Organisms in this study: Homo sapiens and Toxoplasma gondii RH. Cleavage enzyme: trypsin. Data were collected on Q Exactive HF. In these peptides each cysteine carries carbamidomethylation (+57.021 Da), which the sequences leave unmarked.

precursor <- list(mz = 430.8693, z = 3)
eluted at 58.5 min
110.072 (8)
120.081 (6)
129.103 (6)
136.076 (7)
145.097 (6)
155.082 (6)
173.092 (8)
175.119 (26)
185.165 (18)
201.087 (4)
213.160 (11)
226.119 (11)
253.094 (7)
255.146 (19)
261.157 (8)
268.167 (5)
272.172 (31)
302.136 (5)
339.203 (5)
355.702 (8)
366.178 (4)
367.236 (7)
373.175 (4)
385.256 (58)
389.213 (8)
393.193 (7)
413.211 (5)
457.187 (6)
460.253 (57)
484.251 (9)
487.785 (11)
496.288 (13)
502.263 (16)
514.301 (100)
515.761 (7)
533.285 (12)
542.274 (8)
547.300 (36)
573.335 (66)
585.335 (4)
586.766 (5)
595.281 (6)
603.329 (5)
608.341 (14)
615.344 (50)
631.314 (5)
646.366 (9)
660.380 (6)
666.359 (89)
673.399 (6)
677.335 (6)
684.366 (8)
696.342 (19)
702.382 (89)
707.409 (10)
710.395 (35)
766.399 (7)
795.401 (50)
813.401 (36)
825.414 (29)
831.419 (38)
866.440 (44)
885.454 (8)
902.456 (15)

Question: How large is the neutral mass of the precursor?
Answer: 1289.586 Da, which is the difference m/z − 1.00728 multiplied by 3.

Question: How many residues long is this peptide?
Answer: The peptide is 11 residues long.

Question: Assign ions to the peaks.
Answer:
  175.119 y1
  389.213 y3
  460.253 y4
  573.335 y5
  710.395 y6
  355.702 y6++
  825.414 y7
  413.211 y7++
  595.281 y10++
  586.766 y10-NH3++
  366.178 internal-DHL
  457.187 internal-GFDH
  110.072 imm H
  120.081 imm F

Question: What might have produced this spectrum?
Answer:
1) TCGFDHLAVDR (0.99)
Another precursor seems to contribute: VLATAESTELPR, charge 3, m/z 429.57; its peaks: b2 213.160, y2 272.172, y3 385.256, y4 514.301, y5 615.344, y6 702.382, y7 831.419, y8 902.456